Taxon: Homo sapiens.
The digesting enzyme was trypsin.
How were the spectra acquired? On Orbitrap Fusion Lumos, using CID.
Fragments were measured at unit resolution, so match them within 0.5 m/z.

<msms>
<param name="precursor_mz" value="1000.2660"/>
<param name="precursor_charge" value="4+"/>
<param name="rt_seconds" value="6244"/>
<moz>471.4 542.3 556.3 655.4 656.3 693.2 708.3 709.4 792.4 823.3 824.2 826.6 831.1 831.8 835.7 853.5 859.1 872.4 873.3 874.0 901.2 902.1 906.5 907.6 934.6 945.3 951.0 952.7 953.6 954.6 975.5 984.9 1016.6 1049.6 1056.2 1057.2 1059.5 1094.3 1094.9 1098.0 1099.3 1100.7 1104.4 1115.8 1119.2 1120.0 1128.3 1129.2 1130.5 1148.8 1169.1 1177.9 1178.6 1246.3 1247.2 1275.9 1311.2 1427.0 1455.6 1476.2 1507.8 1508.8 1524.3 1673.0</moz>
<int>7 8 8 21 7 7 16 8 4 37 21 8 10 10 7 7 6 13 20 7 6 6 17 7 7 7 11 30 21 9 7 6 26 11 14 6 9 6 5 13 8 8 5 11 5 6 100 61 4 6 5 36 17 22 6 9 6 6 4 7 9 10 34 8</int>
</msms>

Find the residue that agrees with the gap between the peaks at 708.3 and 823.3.
Here the gap is 115.0, a match for aspartate (D) with its residue mass of 115.0.

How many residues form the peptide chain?
Residue count: 32.

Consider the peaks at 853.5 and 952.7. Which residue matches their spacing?
Peak-to-peak difference 99.2; matches valine (V), residue mass 99.1.

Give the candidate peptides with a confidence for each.
1. [+229.1629]-IQALPTVPVTEEHVGSGLEC[+57.0215]PVC[+57.0215]K[+229.1629]DDYALGER (secure, 99%)

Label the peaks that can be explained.
708.3 y6
823.3 y7
1455.6 y10
826.6 y12^2
906.5 y13^2
1056.2 y16^2
1128.3 y18^2
1177.9 y19^2
1246.3 y20^2
831.1 y20^3
951.0 y23^3
471.4 b2
542.3 b3
655.4 b4
853.5 b6
952.7 b7
1049.6 b8
1148.8 b9
1507.8 b12
872.4 b14^2
901.2 b15^2
1094.3 b19^2
1059.5 b25^3
934.6 b7-H2O
656.3 b4 isotope
709.4 y6 isotope
824.2 y7 isotope
953.6 b7 isotope
1508.8 b12 isotope